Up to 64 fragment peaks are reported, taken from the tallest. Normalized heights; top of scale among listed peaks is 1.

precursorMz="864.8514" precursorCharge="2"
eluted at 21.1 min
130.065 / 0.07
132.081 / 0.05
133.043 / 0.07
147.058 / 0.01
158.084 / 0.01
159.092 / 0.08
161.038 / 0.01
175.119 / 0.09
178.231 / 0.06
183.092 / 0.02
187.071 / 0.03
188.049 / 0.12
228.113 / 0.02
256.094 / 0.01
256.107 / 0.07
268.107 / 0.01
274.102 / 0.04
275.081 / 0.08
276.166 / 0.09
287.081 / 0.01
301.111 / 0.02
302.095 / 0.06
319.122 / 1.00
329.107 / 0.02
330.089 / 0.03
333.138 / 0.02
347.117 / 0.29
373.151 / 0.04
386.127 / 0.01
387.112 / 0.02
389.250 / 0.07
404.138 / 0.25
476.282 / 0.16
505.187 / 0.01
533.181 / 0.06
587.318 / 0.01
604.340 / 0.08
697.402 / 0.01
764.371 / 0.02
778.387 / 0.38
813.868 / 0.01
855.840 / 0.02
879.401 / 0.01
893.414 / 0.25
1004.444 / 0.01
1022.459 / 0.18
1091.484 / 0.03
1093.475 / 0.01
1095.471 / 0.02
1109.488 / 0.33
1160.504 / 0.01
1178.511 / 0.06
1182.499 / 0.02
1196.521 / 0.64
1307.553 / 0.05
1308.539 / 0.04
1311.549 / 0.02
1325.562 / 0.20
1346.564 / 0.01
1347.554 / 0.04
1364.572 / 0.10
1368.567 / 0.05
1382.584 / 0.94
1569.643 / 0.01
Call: C[Carbamidomethyl]WGESSEDC[Propionamide]QSLTR
Estimated probability: 0.90
Modified residues: carbamidomethylation on C1 and propionamide on C9 | Molecular formula: C68H105N21O28S2 | Monoisotopic mass: 1727.6879 Da | Precursor mass error: +0.2 ppm | Bonds covered: 12 of 13 | From protein: Receptor tyrosine-protein kinase erbB-2 (ERBB2, P04626) | Organism: Homo sapiens | Observed mass: 1727.688 Da
Annotated peaks: a1 at 133.04; imm W at 159.09; y1 at 175.12; internal-GE at 187.07; internal-GES-H2O at 256.09; internal-GES at 274.10; y2 at 276.17; a2 at 319.12; b2-H2O at 329.11; b2 at 347.12; internal-WGE at 373.15; b3-H2O at 386.13; y3 at 389.25; b3 at 404.14; y4 at 476.28; a4 at 505.19; b4 at 533.18; y5-NH3 at 587.32; y5 at 604.34; y6 at 778.39; parent-H2O++ at 855.84; y7 at 893.41; y8-H2O at 1004.44; y8 at 1022.46; y9-H2O at 1091.48; y9 at 1109.49; y10-H2O at 1178.51; y10 at 1196.52; y11-H2O at 1307.55; y11-NH3 at 1308.54; y11 at 1325.56; y12-H2O at 1364.57; y12 at 1382.58

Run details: The sample originates from Homo sapiens. The study maps site-specific N-glycosylation of the ErbB2 receptor in gastric cancer cells and asks how ST6Gal1-mediated alpha2,6-sialylation affects trastuzumab sensitivity. ErbB2 was immunoprecipitated from NCI-N87 wild-type and three CRISPR ST6GAL1 knockout clones (two biological replicates), gel-purified and analysed by glycoproteomics. Recorded for this sample: material: ErbB2 immunoprecipitate, gel band. Enzyme: trypsin. The measurements used Orbitrap Fusion as the mass spectrometer and HCD for fragmentation.